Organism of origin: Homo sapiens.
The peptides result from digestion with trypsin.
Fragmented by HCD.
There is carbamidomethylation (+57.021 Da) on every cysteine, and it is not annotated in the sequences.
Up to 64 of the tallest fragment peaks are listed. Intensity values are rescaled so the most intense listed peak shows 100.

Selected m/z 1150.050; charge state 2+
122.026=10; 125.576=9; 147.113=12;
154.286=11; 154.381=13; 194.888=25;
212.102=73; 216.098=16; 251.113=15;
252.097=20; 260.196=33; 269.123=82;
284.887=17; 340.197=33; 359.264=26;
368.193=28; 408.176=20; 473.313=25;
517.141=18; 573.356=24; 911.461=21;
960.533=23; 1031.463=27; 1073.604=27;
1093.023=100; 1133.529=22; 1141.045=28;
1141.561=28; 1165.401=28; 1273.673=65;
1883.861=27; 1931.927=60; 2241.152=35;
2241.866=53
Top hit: NPGVGNGDDEAAELMQQVN(deam)VLK
Assignment confidence: low, 60%
Other possibilities: NPGVGNGDDEAAELMQ(deam)QVNVLK - very low, 25%; NPGVGNGDDEAAELMQQ(deam)VNVLK - very low, 15%
From protein: Microtubule-associated protein RP/EB family member 1 (MAPRE1, Q15691) | Species: Homo sapiens
Matched peaks, assuming the first: 147.11 [y1], 212.10 [b2], 251.11 [b3-H2O], 252.10 [b3-NH3], 260.20 [y2], 269.12 [b3], 340.20 [a4], 359.26 [y3], 368.19 [b4], 573.36 [y5], 960.53 [y8], 1073.60 [y9], 1093.02 [y21(2+)], 1141.05 [parent-H2O(2+)], 1273.67 [y11], 1931.93 [y18]